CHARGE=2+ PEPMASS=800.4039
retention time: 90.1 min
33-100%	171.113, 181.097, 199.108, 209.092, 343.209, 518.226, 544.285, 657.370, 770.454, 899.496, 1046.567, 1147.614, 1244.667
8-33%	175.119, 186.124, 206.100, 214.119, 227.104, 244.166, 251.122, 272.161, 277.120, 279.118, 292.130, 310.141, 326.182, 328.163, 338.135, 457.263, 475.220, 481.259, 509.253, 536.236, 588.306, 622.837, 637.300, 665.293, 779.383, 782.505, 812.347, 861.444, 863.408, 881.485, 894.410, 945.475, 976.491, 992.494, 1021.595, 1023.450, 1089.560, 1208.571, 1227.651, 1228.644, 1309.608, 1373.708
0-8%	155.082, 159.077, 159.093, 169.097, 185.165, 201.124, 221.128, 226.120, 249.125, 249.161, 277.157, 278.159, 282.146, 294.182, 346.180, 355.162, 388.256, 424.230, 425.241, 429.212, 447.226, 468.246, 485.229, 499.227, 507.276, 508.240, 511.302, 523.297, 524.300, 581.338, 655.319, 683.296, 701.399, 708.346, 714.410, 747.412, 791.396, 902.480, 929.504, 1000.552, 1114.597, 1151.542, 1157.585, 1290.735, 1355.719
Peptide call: EPEPTFEILSNPAR
Estimated probability: 99%
Mods: none
Molecular formula: C71H110N18O24
Calculated monoisotopic mass: 1598.7940 Da
Mass error: -0.5 ppm
Backbone bonds with an ion: 10 of 13
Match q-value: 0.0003
Protein: 26S proteasome non-ATPase regulatory subunit 1 (A0A8R2AM35)
Location: 913-926
Protein's organism: Bombyx mori
Observed mass: 1598.793 Da
Peak annotations:
1244.667 y11
899.496 y8
657.370 y6
1046.567 y9
770.454 y7
544.285 y5
199.108 a2
209.092 b2-H2O
1147.614 y10
343.209 y3
175.119 y1
475.220 int. EPTF
227.104 b2
536.236 b5-H2O
622.837 y11^2
338.135 b3-H2O
1373.708 y12
1228.644 y11-NH3 isotope
326.182 y3-NH3
588.306 int. PTFEI
881.485 y8-H2O
277.120 int. FE
812.347 b7-H2O
1227.651 y11-NH3
221.128 int. TF-CO
201.124 int. LS
169.097 int. PA
249.125 int. TF
346.180 int. PTF
791.396 prec-H2O^2

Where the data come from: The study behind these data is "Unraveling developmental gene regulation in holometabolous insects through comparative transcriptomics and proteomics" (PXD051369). The sample is from Bombyx mori. The sample: material: whole animal; time: pupa, day 3 post-pupation; stage: pupa. Digestion: trypsin. The measurements used Orbitrap Exploris 480 as the mass spectrometer and HCD for fragmentation.